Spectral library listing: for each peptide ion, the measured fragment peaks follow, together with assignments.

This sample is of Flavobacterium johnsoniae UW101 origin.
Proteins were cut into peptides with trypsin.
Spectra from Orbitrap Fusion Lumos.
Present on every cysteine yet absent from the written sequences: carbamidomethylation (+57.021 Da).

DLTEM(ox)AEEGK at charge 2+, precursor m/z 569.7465
110.070	10	?
120.080	10	?
129.101	21	y1-H2O
130.085	7	y1-NH3
136.075	18	?
147.112	12	y1
173.127	9	?
175.118	6	?
183.112	9	?
187.143	45	internal LT-CO
201.122	100	a2
203.101	6	internal TE-CO
204.133	17	y2
207.111	6	?
215.138	22	internal LT
229.117	26	b2
231.096	6	internal TE
244.164	10	?
315.165	8	y3-H2O
330.164	6	b3
333.176	8	y3
454.269	7	?
462.216	6	y4
533.255	21	y5
537.764	8	?
576.322	11	?
616.292	16	y6-CH4SO
679.384	5	?
680.288	23	y6
693.403	10	?
745.332	12	y7-CH4SO
790.455	12	?
791.316	6	y7-H2O
792.467	7	?
809.333	15	y7
812.423	8	?
846.380	23	y8-CH4SO
876.441	5	?
910.378	32	y8
925.498	7	?
Reliability: confident